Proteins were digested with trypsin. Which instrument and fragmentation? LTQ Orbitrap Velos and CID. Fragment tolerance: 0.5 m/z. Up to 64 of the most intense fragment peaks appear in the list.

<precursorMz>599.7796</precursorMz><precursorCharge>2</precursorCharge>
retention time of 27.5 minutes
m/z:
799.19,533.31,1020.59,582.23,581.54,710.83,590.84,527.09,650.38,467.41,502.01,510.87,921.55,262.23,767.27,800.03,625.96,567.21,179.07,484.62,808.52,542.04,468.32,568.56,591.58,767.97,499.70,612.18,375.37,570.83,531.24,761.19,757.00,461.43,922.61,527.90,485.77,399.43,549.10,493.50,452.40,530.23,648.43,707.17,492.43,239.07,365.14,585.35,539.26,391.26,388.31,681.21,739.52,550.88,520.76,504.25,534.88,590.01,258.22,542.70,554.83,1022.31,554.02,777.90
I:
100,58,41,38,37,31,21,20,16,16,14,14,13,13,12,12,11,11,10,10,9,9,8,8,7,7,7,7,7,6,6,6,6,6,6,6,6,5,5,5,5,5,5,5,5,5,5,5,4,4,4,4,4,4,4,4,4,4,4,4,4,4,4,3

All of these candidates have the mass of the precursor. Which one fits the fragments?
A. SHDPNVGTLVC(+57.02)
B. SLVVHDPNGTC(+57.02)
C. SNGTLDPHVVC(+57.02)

A.

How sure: firm, 99%
Peak annotations:
179.07,y1
391.26,y3
492.43,y4
502.01,b10-18^2+
510.87,b10^2+
531.24,y5-18
533.31,b5-18
590.84,precursor-18^2+
648.43,y6
650.38,b6
808.52,b8
921.55,b9
922.61,b9 isotope
1020.59,b10